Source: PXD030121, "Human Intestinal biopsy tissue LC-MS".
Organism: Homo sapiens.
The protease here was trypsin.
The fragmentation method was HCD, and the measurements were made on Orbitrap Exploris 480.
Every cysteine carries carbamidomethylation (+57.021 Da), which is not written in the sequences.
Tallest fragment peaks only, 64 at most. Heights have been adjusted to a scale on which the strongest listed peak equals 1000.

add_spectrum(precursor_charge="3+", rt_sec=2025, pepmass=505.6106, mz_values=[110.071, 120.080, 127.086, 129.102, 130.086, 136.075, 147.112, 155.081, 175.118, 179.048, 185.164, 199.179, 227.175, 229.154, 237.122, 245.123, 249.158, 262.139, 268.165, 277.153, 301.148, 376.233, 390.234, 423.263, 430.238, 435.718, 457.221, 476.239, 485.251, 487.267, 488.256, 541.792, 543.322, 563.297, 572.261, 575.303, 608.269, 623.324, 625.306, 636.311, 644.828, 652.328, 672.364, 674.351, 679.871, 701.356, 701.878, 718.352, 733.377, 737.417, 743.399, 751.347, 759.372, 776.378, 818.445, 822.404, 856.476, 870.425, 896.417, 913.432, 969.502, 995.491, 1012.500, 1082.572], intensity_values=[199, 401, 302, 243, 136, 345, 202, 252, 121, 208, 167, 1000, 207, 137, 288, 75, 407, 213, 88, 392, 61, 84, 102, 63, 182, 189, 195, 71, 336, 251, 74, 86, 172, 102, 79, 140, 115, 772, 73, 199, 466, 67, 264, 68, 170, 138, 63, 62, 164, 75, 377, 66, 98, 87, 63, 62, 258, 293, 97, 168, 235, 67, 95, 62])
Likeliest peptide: IIYIVHDEVK[+43.0058]DK, probability 75%
Neutral mass: 1513.810 Da
Ion assignments: 110.071 is imm H, 129.102 is y1-H2O, 130.086 is y1-NH3, 136.075 is imm Y, 147.112 is y1, 199.179 is a2, 227.175 is b2, 262.139 is y2, 390.234 is b3, 457.221 is y7++, 541.792 is b9++, 563.297 is y9++, 636.311 is y10-NH3++, 644.828 is y10++, 776.378 is y6, 913.432 is y7, 1012.500 is y8, 1082.572 is b9